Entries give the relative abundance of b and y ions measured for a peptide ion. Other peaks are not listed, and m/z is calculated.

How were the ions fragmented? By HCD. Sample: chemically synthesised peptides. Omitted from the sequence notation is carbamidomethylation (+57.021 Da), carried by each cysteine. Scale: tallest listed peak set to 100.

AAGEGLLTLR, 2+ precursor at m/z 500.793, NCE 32
(672.440 100) "y(6)+",(858.504 96) "y(8)+",(502.335 52) "y(4)+",(143.081 39) "b(2)+",(389.251 28) "y(3)+",(200.103 20) "b(3)+"
(615.419 16) "y(5)+",(801.483 16) "y(7)+",(175.119 11) "y(1)+",(288.203 8) "y(2)+",(929.541 7) "y(9)+",(329.146 5) "b(4)+"
(499.251 2) "b(6)+",(386.167 1) "b(5)+"

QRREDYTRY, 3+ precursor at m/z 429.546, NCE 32
(343.172 100) "b(5)++",(439.230 80) "y(3)+",(602.293 75) "y(4)+",(338.182 17) "y(2)+",(717.320 17) "y(5)+",(285.659 13) "b(4)++"
(475.228 13) "b(7)++",(182.081 11) "y(1)+",(846.363 8) "y(6)+",(553.279 6) "b(8)++",(285.167 5) "b(2)+",(424.704 5) "b(6)++"
(501.736 5) "y(7)++"

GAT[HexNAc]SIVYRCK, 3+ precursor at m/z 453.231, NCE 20
(725.376 100) "y(5)+",(626.308 62) "y(4)+",(463.245 61) "y(3)+",(838.460 30) "y(6)+",(925.492 24) "y(7)+",(307.143 13) "y(2)+"
(129.066 9) "b(2)+",(419.734 8) "y(6)++",(147.113 7) "y(1)+",(363.192 4) "y(5)++",(615.313 3) "y(8)++"

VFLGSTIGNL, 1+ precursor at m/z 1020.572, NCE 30
(247.144 100) "b(2)+",(417.250 61) "b(4)+",(360.228 49) "b(3)+",(605.329 36) "b(6)+",(416.250 26) "y(4)+",(303.166 25) "y(3)+"
(246.145 21) "y(2)+",(517.298 15) "y(5)+",(504.282 14) "b(5)+",(774.436 13) "y(8)+",(604.330 12) "y(6)+",(889.478 10) "b(9)+"

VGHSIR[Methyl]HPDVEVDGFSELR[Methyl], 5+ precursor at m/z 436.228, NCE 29
(621.323 100) "b(11)++",(518.293 74) "y(4)+",(302.219 51) "y(2)+",(507.267 49) "b(9)++",(431.261 28) "y(3)+",(556.802 25) "b(10)++"
(189.135 16) "y(1)+",(414.551 13) "b(11)+++",(670.857 13) "b(12)++",(756.881 13) "b(14)++",(801.448 11) "b(7)+",(338.514 8) "b(9)+++"
(259.650 7) "y(4)++",(728.371 7) "b(13)++",(401.228 6) "b(7)++",(294.156 4) "b(3)+",(485.916 4) "b(13)+++",(494.272 3) "b(5)+"
(664.389 3) "b(6)+",(665.362 3) "y(5)+",(722.383 2) "y(6)+"